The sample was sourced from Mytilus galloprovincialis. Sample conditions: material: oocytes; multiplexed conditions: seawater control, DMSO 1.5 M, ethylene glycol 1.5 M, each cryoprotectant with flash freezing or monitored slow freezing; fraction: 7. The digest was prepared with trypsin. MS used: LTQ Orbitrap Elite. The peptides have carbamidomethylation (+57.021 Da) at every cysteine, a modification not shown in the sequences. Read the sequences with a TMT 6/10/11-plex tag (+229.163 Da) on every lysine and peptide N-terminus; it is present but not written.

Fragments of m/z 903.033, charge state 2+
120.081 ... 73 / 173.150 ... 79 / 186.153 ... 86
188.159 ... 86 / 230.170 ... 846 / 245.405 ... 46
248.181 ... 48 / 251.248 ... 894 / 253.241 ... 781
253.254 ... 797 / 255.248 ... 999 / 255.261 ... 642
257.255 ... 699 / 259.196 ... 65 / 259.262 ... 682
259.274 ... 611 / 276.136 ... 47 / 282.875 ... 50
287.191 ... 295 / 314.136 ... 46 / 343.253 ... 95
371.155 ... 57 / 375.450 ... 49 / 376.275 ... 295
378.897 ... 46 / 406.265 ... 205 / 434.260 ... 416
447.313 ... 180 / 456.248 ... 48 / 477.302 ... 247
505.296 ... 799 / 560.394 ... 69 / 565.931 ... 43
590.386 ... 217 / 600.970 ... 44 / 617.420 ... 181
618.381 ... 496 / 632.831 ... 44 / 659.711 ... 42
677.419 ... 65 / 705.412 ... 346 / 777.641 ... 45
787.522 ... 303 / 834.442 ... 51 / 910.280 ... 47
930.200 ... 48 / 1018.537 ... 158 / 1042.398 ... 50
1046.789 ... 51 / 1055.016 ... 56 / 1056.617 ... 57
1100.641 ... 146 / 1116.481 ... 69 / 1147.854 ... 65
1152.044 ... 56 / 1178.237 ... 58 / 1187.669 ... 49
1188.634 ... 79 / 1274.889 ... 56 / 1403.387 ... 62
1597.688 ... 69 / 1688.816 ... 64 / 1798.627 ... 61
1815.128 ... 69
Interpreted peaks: 120.081 immonium F | 230.170 whole tag | 259.196 a1 | 287.191 b1 | 314.136 internal PTN[+0.9840] | 371.155 internal PTN[+0.9840]G | 376.275 y1 | 406.265 a2 | 434.260 b2 | 447.313 y2 | 477.302 a3 | 505.296 b3 | 560.394 y3 | 590.386 a4 | 617.420 y4 | 618.381 b4 | 677.419 a5 | 705.412 b5 | 787.522 y6 | 1018.537 b8 | 1100.641 y9 | 1187.669 y10 | 1188.634 b10
What it could be:
1. GFAISPTN[+0.9840]GLGIAK	95%
Molecular formula: C77[13C]8H139N17[15N]2O23
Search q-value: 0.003
Protein: CD109 antigen (MGAL_10B063223, A0A8B6BTN2)
Organism: Mytilus galloprovincialis